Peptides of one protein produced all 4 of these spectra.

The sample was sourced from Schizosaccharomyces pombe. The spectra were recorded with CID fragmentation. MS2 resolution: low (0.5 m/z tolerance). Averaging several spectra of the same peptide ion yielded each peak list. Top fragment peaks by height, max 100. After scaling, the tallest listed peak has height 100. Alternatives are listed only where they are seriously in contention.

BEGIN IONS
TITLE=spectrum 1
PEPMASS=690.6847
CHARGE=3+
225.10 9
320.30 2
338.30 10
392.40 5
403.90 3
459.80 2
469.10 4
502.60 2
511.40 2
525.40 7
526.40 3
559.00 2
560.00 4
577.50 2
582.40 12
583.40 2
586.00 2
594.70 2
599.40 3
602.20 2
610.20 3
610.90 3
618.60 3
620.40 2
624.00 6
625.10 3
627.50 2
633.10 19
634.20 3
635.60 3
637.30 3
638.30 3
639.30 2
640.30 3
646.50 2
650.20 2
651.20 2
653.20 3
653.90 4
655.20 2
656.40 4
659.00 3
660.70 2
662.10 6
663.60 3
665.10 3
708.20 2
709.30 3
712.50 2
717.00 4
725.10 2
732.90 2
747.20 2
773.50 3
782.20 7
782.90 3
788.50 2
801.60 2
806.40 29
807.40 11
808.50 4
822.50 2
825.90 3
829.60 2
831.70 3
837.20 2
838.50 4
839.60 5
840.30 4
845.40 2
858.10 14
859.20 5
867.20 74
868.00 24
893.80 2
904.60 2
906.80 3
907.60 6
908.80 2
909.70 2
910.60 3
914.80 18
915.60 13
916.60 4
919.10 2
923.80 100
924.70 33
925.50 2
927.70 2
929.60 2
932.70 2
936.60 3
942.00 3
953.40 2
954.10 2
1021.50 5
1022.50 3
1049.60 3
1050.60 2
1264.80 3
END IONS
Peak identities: 923.80 y18++, 867.20 y17++, 806.40 y8+, 633.10 b12++, 914.80 y18-H2O++, 858.10 y17-H2O++, 582.40 b11++, 807.40 y8+ isotope, 338.30 b3+, 225.10 b2+, 525.40 b10++, 907.60 y9+, 392.40 y4+, 1021.50 y10+, 838.50 y16++, 709.30 y7+, 1049.60 b10+, 1022.50 y10+ isotope, 1264.80 b12+, 936.60 b9+, 725.10 y14++, 1050.60 b10+ isotope
Putative peptide: SHIGLNRSALNTPAMDSSAK 0.99

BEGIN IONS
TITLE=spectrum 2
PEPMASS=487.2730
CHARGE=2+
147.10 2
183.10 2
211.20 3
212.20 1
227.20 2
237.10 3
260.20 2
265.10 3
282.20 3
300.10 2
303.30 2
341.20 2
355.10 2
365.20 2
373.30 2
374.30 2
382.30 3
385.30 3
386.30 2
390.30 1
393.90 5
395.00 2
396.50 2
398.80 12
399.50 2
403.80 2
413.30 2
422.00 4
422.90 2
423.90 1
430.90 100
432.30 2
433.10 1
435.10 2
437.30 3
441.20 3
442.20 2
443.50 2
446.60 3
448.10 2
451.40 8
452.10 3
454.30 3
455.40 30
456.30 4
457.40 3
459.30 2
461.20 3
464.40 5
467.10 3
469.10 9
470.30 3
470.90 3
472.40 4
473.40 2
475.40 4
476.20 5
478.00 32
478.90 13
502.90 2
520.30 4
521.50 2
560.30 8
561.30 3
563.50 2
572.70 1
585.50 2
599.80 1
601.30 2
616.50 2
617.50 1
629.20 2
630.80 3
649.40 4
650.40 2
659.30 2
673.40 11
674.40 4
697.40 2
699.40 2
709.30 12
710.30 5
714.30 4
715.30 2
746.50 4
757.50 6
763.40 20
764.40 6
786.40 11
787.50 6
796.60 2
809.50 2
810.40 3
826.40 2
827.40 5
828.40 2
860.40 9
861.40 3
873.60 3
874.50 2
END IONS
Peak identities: 430.90 y7++, 478.00 p-H2O++, 763.40 y6+, 860.40 y7+, 764.40 y6+ isotope, 827.40 b7+, 714.30 b6+, 649.40 y5+, 520.30 y4+, 861.40 y7+ isotope, 454.30 b4+, 211.20 b2+, 810.40 b7-NH3+, 828.40 b7+ isotope, 373.30 y3+, 601.30 b5+, 183.10 a2+, 147.10 y1+, 260.20 y2+, 715.30 b6+ isotope, 650.40 y5+ isotope
Putative peptide: LPNEM(+15.99)ILK 0.99

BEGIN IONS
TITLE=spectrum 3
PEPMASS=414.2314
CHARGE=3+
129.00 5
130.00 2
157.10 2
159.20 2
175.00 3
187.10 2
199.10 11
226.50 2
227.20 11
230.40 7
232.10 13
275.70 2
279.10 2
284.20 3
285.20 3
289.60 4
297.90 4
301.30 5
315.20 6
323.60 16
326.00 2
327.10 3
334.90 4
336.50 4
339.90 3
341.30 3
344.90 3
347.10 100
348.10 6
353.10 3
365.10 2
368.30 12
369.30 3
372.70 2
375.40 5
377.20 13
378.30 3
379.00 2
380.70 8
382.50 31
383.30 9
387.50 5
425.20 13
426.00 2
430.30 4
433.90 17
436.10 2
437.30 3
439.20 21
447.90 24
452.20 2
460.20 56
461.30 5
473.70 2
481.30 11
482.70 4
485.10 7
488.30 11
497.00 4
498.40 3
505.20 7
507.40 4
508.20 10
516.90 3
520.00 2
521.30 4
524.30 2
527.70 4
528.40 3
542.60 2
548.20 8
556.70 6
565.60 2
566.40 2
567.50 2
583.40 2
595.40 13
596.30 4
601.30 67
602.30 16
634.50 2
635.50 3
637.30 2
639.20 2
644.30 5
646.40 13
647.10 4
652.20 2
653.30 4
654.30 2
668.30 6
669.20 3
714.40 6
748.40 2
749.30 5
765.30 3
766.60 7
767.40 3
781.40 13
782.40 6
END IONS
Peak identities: 347.10 y3+, 460.20 y4+, 447.90 b8++, 439.20 b8-NH3++ or b8-H2O++, 323.60 y5++, 232.10 y2+, 595.40 b6+, 781.40 b7+, 646.40 y5+, 368.30 b4+, 481.30 b5+, 508.20 y9++, 380.70 y6++, 782.40 b7+ isotope, 461.30 y4+ isotope, 596.30 b6+ isotope, 175.00 y1+, 369.30 b4+ isotope
Putative peptide: KPAAINWIDGR 0.99

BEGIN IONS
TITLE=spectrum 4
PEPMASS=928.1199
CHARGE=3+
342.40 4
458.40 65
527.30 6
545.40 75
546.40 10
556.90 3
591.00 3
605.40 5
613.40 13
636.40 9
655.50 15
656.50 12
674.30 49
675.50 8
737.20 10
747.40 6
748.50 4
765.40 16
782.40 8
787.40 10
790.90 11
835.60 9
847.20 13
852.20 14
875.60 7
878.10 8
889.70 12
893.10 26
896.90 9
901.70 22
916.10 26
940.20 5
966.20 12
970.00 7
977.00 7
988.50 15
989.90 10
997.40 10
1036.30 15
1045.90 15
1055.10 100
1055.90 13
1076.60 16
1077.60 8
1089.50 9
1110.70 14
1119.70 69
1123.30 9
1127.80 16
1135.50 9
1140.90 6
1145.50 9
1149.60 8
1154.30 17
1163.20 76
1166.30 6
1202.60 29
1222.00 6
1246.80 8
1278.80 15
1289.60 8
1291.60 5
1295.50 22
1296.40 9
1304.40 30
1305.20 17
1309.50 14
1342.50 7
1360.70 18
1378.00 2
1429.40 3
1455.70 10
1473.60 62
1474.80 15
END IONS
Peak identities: 1055.10 b20++, 1163.20 b22++, 545.40 y5+, 1119.70 b21++, 458.40 y4+, 1473.60 b14+, 674.30 y6+, 1304.40 b25++, 1202.60 b11+, 901.70 y8+, 1360.70 b13+, 1278.80 y24++, 655.50 y12++, 988.50 y9+, 1309.50 y12+, 1110.70 b21-H2O++, 613.40 b6+, 790.90 y15++, 787.40 y7+, 546.40 y5+ isotope, 896.90 y17++, 1089.50 b10+, 1135.50 y10+, 1289.60 b12+, 875.60 b8+, 747.40 y14++, 527.30 y5-H2O+, 1291.60 y12-H2O+, 342.40 b3+
Putative peptide: LLDDGVFDDVLSAISSM(+15.99)SNIESPSVR 0.99

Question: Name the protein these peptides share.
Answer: 3-hydroxy-3-methylglutaryl-coenzyme A reductase (hmg1, Q10283).

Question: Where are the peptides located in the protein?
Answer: LPNEMILK (58-65), LLDDGVFDDVLSAISSMSNIESPSVR (467-492), KPAAINWIDGR (847-857), SHIGLNRSALNTPAMDSSAK (1017-1036).

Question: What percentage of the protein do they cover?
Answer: Coverage 6% (65/1053 residues).